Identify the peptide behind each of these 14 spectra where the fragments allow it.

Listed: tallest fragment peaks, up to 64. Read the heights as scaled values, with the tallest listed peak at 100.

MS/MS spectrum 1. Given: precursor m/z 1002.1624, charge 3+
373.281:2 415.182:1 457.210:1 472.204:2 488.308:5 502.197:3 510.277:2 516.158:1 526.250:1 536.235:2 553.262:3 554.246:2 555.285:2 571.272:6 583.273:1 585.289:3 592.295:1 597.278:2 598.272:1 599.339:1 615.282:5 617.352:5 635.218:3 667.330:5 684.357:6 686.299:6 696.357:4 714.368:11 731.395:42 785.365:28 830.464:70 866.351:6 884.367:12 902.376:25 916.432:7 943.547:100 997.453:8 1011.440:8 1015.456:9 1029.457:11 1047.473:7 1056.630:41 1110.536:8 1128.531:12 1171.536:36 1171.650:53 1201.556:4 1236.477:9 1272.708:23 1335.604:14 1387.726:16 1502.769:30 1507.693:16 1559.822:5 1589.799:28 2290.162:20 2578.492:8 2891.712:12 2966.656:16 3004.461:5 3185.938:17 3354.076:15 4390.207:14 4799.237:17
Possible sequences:
#1 ILN[Deamidated]GESVSDMPVATSDDTDIIVNEDILK [probable]
Elemental formula: C127H210N30O51S | Backbone bonds with an ion: 15 of 27 | Protein: ABC-type transport system, sugar-family extracellular solute-binding protein (CD630_08730, Q18A65) | Species: Clostridioides difficile
Fragment annotation:
y3	373.281
y4	488.308
y5	617.352
y6	731.395
y7	830.464
y8	943.547
y9	1056.630
y10	1171.650
y11	1272.708
y12	1387.726
y13	1502.769
y14	1589.799
b7	714.368
b9	916.432
b10	1047.473
y5-H2O	599.339
b6-NH3	598.272
b7-H2O	696.357
b10-H2O	1029.457
parent	3004.461
LN[Deamidated]GE internal	415.182
NEDI internal	472.204
PVATSD internal	571.272

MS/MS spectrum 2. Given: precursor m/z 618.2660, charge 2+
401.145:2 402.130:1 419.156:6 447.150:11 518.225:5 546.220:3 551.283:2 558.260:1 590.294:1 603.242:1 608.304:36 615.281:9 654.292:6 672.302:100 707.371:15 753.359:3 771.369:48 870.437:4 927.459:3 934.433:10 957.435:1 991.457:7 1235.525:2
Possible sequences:
#1 EN[Deamidated]GYVGGYM[Oxidation]TK [probable]
Elemental formula: C53H78N12O20S | Backbone bonds with an ion: 6 of 10
Fragment annotation:
y4	558.260
y5	615.281
y6	672.302
y7	771.369
y8	934.433
y9	991.457
y5-CH4SO	551.283
y6-CH4SO	608.304
y6-H2O	654.292
y7-CH4SO	707.371
y7-H2O	753.359
y8-CH4SO	870.437
y9-CH4SO	927.459
b4-H2O	447.150
b5-H2O	546.220
b6-H2O	603.242
parent	1235.525

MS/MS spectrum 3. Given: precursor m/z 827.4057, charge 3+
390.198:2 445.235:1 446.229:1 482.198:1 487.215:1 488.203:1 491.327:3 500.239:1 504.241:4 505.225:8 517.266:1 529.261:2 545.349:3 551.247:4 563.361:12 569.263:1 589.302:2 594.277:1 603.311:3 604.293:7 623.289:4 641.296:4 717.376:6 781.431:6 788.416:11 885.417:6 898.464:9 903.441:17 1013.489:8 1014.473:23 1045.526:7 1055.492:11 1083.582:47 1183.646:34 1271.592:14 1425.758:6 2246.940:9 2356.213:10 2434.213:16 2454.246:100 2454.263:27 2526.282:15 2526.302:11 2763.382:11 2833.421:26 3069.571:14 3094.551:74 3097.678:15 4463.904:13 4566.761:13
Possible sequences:
#1 KEAEAALNAFMSSVQDALVN[Deamidated]NEK [probable]
Elemental formula: C105H170N28O39S | Backbone bonds with an ion: 9 of 22 | Protein: Non-specific DNA-binding protein HBsu signal recognition particle-like (SRP) component (hupA, Q180Z4) | Species: Clostridioides difficile
Fragment annotation:
y3	390.198
y4	505.225
y5	604.293
y6	717.376
y7	788.416
y8	903.441
b5	529.261
b9	898.464
b10	1045.526
y4-H2O	487.215
y4-NH3	488.203
y9-H2O	1013.489
y9-NH3	1014.473

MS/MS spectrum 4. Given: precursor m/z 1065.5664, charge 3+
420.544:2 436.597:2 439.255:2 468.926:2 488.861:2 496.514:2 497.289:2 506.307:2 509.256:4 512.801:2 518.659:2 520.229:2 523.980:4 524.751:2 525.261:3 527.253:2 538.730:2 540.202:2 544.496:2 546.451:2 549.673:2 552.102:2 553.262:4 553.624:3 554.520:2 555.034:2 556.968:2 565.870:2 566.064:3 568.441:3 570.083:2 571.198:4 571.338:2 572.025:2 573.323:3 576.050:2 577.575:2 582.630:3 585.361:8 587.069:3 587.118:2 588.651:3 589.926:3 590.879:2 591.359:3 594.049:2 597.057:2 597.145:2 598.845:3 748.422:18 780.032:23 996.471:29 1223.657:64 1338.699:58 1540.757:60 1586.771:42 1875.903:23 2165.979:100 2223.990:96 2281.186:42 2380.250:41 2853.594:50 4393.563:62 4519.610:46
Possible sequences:
#1 MIVNGEGLVSGIIVTAVSDDFAEKYPELVK as its M+1 isotope [possible]
#2 MIVN[Deamidated]GEGLVSGIIVTAVSDDFAEKYPELVK [unlikely]
Fragment annotation, taking the likeliest candidate:
y5	585.361
y6	748.422
y10	1223.657
y11	1338.699
y13	1540.757
y21	2281.186
y22	2380.250
PELV internal	439.255

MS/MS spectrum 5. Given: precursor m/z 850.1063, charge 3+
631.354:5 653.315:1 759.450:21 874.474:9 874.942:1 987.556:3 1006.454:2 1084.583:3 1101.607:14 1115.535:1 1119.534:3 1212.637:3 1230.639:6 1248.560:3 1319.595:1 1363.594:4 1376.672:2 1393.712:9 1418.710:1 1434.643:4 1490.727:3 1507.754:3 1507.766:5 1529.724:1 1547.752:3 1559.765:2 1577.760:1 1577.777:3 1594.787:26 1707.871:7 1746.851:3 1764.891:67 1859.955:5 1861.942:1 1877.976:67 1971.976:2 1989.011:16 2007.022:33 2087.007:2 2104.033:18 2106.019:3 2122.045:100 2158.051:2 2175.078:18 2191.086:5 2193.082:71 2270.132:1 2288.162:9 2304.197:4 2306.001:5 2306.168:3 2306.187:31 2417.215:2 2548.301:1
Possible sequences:
#1 LEIAN[Deamidated]EIGLSNYENIDKGNLTAR [possible]
#2 LEIANEIGLSNYENIDKGNLTAR as its M+1 isotope [unlikely]
Protein: Small, acid-soluble spore protein beta (sspB, Q17ZZ3) | Species: Clostridioides difficile
Fragment annotation, taking the likeliest candidate:
y6	631.354
y7	759.450
y8	874.474
y9	987.556
y10	1101.607
y11	1230.639
y12	1393.712
y13	1507.754
y14	1594.787
y15	1707.871
y16	1764.891
y17	1877.976
y18	2007.022
y19	2122.045
y20	2193.082
y21	2306.168
y10-NH3	1084.583
y11-H2O	1212.637
y12-NH3	1376.672
y13-NH3	1490.727
y14-NH3	1577.760
y17-H2O	1859.955
y18-H2O	1989.011
y19-H2O	2104.033
y20-H2O	2175.078
y21-H2O	2288.162
y22-H2O	2417.215
b6-H2O	653.315
parent	2548.301

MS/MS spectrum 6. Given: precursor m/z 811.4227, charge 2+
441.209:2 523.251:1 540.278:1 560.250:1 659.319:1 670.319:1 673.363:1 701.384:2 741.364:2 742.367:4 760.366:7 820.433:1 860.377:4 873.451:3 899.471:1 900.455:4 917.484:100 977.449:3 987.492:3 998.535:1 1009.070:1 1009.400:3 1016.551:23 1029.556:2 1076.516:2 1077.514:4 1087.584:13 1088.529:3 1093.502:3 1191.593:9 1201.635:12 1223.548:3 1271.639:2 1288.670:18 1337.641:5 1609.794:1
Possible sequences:
#1 FSVSNAVPFAIEANR [confident]
Elemental formula: C73H112N20O22 | Backbone bonds with an ion: 7 of 14 | Protein: Exosporium cysteine rich protein (CdeC, Q18AS2) | Species: Clostridioides difficile
Fragment annotation:
y6	673.363
y7	820.433
y8	917.484
y9	1016.551
y10	1087.584
y11	1201.635
y12	1288.670
y8-H2O	899.471
y8-NH3	900.455
y9-H2O	998.535
y12-NH3	1271.639

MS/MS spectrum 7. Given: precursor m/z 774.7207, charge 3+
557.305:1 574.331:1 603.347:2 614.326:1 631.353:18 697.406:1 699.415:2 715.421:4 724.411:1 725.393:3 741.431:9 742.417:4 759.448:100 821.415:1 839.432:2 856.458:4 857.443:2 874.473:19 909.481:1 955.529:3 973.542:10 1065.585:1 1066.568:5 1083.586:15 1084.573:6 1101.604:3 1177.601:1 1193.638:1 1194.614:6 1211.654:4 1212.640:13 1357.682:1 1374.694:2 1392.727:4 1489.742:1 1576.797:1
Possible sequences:
#1 IANELGMSNYQQVDKGNLTAR [probable]
Elemental formula: C97H160N30O34S | Backbone bonds with an ion: 7 of 20 | Protein: Small, acid-soluble spore protein alpha (sspA, Q183C2) | Species: Clostridioides difficile
Fragment annotation:
y5	574.331
y6	631.353
y7	759.448
y8	874.473
y9	973.542
y10	1101.604
y12	1392.727
y5-NH3	557.305
y6-NH3	614.326
y7-H2O	741.431
y7-NH3	742.417
y8-H2O	856.458
y8-NH3	857.443
y9-H2O	955.529
y10-H2O	1083.586
y10-NH3	1084.573
y11-H2O	1211.654
y11-NH3	1212.640
y13-NH3	1489.742

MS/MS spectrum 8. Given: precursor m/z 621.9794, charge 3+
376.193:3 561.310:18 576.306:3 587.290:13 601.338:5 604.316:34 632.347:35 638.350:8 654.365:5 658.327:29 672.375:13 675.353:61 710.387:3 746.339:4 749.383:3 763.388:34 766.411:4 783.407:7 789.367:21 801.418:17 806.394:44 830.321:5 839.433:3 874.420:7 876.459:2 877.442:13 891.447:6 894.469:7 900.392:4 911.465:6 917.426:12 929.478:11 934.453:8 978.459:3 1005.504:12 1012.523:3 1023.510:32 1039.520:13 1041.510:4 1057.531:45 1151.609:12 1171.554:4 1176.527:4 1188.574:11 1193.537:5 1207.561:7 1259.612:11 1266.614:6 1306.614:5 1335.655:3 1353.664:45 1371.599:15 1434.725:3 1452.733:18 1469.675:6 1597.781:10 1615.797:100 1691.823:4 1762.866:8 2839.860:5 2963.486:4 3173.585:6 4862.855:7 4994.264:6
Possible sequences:
#1 VFYVSDKEQQSQYIK as its M+2 isotope [confident]
Elemental formula: C85H128N20O27 | Backbone bonds with an ion: 9 of 14 | Protein: Heat shock protein 90 (Heat shock protein HtpG)(High temperature protein G) (htpG, Q18D10) | Species: Clostridioides difficile
Fragment annotation:
y5	638.350
y6	766.411
y7	894.469
y8	1023.510
y9	1151.609
y9 2+	576.306
y11	1353.664
y12	1452.733
y13	1615.797
y14	1762.866
b7	839.433
y6-NH3	749.383
y7-H2O	876.459
y7-NH3	877.442
y8-H2O	1005.504
y11-H2O	1335.655
y12-H2O	1434.725
y13-H2O	1597.781
b10-NH3	1207.561

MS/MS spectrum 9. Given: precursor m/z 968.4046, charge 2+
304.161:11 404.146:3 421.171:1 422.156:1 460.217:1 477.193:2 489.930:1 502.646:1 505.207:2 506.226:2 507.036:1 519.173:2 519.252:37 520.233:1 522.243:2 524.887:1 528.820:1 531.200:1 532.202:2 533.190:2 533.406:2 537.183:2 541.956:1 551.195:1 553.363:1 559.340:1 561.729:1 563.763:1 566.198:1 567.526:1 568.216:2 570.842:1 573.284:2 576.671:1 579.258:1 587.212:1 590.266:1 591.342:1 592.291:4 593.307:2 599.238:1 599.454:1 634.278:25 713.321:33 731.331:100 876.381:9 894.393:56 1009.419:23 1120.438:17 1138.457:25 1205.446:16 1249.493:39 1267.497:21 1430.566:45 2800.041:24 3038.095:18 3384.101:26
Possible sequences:
#1 FTQEYEEDYPNTN[Deamidated]ER [possible]
#2 FTQEYEEDYPN[Deamidated]TNER [possible]
Protein: Spore coat protein CotA (cotA, Q186G8) | Species: Clostridioides difficile
Fragment annotation, taking the likeliest candidate:
y2	304.161
y4	520.233
y5	634.278
y6	731.331
y7	894.393
y8	1009.419
y8 2+	505.207
y9	1138.457
y10	1267.497
y11	1430.566
b4	506.226
b9	1205.446
y6-H2O	713.321
y7-H2O	876.381
y9-H2O	1120.438
y10-H2O	1249.493
EYE-H2O internal	404.146
QEY internal	421.171
EYE internal	422.156
YEED internal	537.183
EYEE internal	551.195

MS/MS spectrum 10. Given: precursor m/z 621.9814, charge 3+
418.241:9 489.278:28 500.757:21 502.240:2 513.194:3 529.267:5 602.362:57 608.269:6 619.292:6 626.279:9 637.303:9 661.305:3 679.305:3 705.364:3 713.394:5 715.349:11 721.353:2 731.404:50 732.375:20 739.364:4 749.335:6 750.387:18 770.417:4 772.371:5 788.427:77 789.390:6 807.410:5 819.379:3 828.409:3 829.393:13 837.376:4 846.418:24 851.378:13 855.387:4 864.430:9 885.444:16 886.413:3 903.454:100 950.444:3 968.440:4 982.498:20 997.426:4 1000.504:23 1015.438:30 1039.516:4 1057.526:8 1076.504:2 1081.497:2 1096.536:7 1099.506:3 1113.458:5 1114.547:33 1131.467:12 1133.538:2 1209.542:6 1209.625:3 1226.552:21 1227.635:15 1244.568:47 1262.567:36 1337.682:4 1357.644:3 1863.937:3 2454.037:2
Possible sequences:
#1 YIMTQLGGPN[Deamidated]GELAAATR [confident]
Elemental formula: C80H130N22O27S | Backbone bonds with an ion: 10 of 17 | Protein: Spore-coat protein, manganese catalase (cotCB, Q189E4) | Species: Clostridioides difficile
Fragment annotation:
y4	418.241
y5	489.278
y6	602.362
y7	731.404
y8	788.427
y9	903.454
y10	1000.504
y10 2+	500.757
y11	1057.526
y11 2+	529.267
y12	1114.547
y13	1227.635
b5	637.303
b6	750.387
b7	807.410
b8	864.430
b10	1076.504
b11	1133.538
b12	1262.567
y7-H2O	713.394
y8-H2O	770.417
y9-H2O	885.444
y10-H2O	982.498
y11-H2O	1039.516
y12-H2O	1096.536
y13-H2O	1209.625
y14-H2O	1337.682
b5-H2O	619.292
b6-H2O	732.375
b7-H2O	789.390
b8-H2O	846.418
b12-H2O	1244.568
b13-H2O	1357.644
parent	1863.937

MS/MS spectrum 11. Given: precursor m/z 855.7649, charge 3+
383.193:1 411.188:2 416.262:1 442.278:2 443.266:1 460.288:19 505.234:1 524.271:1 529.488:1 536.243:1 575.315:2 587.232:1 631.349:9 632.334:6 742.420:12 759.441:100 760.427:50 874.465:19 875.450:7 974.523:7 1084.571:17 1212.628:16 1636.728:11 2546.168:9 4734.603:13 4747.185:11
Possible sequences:
#1 LEIANELGMSNYQQVDKGN[Deamidated]LTAR [probable]
Elemental formula: C108H177N31O39S | Backbone bonds with an ion: 6 of 22 | Protein: Small, acid-soluble spore protein alpha (sspA, Q183C2) | Species: Clostridioides difficile
Fragment annotation:
y4	460.288
y5	575.315
y6	632.334
y7	760.427
y8	875.450
y9	974.523
y4-H2O	442.278
y4-NH3	443.266
y7-H2O	742.420
y10-H2O	1084.571
y11-H2O	1212.628
b5-NH3	524.271

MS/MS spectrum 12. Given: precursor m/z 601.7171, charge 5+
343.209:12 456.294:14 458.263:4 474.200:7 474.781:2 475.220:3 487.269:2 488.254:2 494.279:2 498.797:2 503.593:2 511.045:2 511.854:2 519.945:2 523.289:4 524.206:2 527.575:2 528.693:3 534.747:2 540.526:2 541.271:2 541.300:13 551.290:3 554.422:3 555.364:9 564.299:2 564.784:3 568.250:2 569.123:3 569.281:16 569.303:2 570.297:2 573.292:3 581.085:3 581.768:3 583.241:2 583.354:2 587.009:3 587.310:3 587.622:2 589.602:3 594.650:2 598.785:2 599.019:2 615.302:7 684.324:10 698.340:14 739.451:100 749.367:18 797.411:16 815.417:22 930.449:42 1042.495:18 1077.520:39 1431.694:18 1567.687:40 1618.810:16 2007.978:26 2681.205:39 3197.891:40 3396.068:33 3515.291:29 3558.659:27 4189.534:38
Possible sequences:
#1 DIEKETVDFKPNFDESLKEPSVLPAR as its M+1 isotope [probable]
Elemental formula: C134H211N33O45 | Backbone bonds with an ion: 9 of 25 | Protein: DNA gyrase subunit A (gyrA, Q18C90) | Species: Clostridioides difficile
Fragment annotation:
y3	343.209
y4	456.294
y5	555.364
y7	739.451
y9 2+	498.797
b5	615.302
b7	815.417
b8	930.449
b9	1077.520
b17	2007.978
b6-H2O	698.340
b7-H2O	797.411
a5	587.310
KETV internal	458.263
PNFD internal	474.200
FKPN internal	487.269
DFKP internal	488.254

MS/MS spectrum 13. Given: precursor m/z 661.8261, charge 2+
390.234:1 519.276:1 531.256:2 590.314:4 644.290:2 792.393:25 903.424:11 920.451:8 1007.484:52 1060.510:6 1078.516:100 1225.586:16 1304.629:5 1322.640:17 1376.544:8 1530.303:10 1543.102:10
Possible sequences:
#1 PFASQMAAETAAK [confident]
Elemental formula: C57H91N15O19S | Backbone bonds with an ion: 8 of 12 | Protein: Small ribosomal subunit protein uS11 (rpsK, Q18CI7) | Species: Clostridioides difficile
Fragment annotation:
y4	390.234
y5	519.276
y6	590.314
y8	792.393
y9	920.451
y10	1007.484
y11	1078.516
y12	1225.586
b5	531.256
y9-NH3	903.424
y11-H2O	1060.510
b6-H2O	644.290
parent	1322.640

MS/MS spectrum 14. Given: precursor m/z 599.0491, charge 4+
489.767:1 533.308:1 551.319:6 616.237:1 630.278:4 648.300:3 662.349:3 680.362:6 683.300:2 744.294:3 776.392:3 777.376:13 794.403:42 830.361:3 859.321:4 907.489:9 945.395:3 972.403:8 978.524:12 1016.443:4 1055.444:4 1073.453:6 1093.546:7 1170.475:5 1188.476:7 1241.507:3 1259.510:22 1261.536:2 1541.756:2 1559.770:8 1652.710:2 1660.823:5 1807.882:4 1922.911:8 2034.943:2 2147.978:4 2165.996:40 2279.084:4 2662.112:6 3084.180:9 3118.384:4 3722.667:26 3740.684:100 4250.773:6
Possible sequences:
#1 ILGGEDFTHDLTDAINEFKEK as its M+1 isotope [confident]
Elemental formula: C106H162N26O37 | Backbone bonds with an ion: 12 of 20 | Protein: ATP synthase subunit alpha (atpA, Q180W8) | Species: Clostridioides difficile
Fragment annotation:
y4	551.319
y5	680.362
y6	794.403
y7	907.489
y8	978.524
y8 2+	489.767
y9	1093.546
y13	1559.770
y14	1660.823
y15	1807.882
y16	1922.911
y19	2165.996
y20	2279.084
y4-H2O	533.308
y5-H2O	662.349
y6-H2O	776.392
y6-NH3	777.376
y13-H2O	1541.756
y17-NH3	2034.943
y19-H2O	2147.978

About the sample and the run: The sample comes from Clostridioides difficile 630. The study compares the proteomes of Peptoclostridium difficile vegetative cells and spores. 15N-labelled vegetative cells are mixed with unlabelled spores for relative quantification of proteins shared or specific to each cell form. Bead-beating lysis, reduction/alkylation, Lys-C/trypsin digestion, C18 desalting, ZIC-HILIC fractionation into 10 fractions; nanoLC C18 (120 min gradient) on Apex Ultra 7 T FT-ICR, data-dependent MS/MS; 15N metabolic labelling of vegetative cells. Conditions of this sample: strain: 630; method: 15N metabolic labelling; ZIC-HILIC fractionation; nanoLC FT-ICR MS/MS. Enzyme used for proteolysis: trypsin.